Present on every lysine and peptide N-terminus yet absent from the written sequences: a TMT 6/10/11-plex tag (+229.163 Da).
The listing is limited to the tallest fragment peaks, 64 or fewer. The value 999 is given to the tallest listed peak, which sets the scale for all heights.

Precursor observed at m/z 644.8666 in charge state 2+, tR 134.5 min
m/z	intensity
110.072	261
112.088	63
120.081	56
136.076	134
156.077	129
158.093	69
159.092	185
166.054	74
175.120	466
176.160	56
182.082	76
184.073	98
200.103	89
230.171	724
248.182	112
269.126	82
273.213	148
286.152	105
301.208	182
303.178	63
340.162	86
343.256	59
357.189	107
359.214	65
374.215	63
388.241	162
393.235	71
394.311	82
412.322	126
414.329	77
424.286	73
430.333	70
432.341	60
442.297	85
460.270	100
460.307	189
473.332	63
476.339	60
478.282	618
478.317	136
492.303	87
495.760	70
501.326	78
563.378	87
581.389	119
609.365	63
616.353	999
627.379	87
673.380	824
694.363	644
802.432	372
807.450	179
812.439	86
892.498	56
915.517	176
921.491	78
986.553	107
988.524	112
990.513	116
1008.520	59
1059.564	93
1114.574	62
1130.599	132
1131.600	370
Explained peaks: 616.35 = b4, 673.38 = y5, 230.17 = cleaved tag, 175.12 = y1, 802.43 = b5, 159.09 = immonium W, 301.21 = b1, 915.52 = b6, 388.24 = b2, 273.21 = a1, 988.52 = y8, 986.55 = b7, 357.19 = y3-NH3, 286.15 = y2-NH3, 200.10 = int(AQ), 501.33 = b3, 158.09 = y1-NH3, 303.18 = y2, 112.09 = immonium R-NH3, 374.22 = y3, 473.33 = a3
Hits: {"ASIDWLAQR": "high"}
Mods: only the fixed ones
Chemical formula: C55[13C]4H94N15[15N]O16
Share of listed intensity explained: 49%
Bonds covered: 8 of 8
Measured neutral mass: 1287.719 Da
Order not shown by the fragments: none

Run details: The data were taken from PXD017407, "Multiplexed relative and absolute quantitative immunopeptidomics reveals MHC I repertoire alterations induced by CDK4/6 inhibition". Sample: Homo sapiens. The sample: strain: SK-MEL-28; material: cultured cells; extract: MHC class I immunoprecipitated peptides. The proteins underwent trypsin digestion. For these measurements the instrument was Q Exactive HF and fragmentation was done by HCD.